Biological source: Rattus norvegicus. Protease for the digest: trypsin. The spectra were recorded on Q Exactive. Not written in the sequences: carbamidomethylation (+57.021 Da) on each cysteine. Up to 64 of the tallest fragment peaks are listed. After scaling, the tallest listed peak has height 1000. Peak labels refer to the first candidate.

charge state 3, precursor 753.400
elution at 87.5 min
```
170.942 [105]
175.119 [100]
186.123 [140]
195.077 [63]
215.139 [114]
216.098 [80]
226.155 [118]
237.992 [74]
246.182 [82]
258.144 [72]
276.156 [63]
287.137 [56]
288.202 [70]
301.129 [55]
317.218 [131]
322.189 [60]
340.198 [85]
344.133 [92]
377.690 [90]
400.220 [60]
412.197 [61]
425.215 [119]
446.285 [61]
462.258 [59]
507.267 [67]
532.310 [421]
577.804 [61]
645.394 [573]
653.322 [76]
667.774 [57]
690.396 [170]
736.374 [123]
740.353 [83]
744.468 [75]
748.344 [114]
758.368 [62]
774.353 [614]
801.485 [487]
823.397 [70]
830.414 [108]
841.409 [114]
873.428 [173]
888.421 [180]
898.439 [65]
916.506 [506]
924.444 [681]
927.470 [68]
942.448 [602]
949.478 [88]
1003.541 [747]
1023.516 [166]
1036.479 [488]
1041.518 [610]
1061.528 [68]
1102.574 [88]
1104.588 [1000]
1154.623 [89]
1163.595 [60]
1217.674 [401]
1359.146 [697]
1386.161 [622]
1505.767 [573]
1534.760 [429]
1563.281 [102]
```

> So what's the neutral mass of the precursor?
That works out to 2257.178 Da: (m/z − 1.00728) × 3.

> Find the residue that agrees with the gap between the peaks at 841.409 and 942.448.
A gap of 101.039 fits threonine (T), residue mass 101.048.

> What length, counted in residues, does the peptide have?
22 residues long.

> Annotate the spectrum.
y2 (246.182); y3 (317.218); y5 (532.310); y6 (645.394); y7 (744.468); y8 (801.485); y9 (916.506); y10 (1003.541); y11 (1104.588); y12 (1217.674); b3 (340.198); b6 (653.322); b7²⁺ (377.690); b8 (841.409); b9 (942.448); b10 (1041.518); b11 (1154.623); b11²⁺ (577.804); y5-NH3²⁺ (258.144); b2-NH3 (195.077); b3-H2O (322.189); b7-H2O (736.374); b8-H2O (823.397); b8-H2O²⁺ (412.197); b9-H2O (924.444); b10-H2O (1023.516); internal LT (215.139); internal SQ (216.098); internal PK (226.155); internal SQA (287.137); internal LSQA (400.220)

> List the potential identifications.
NPKPSETSTVLTSDGVLSQAVK
Certainty: very strong, 99%
Other candidates: none in contention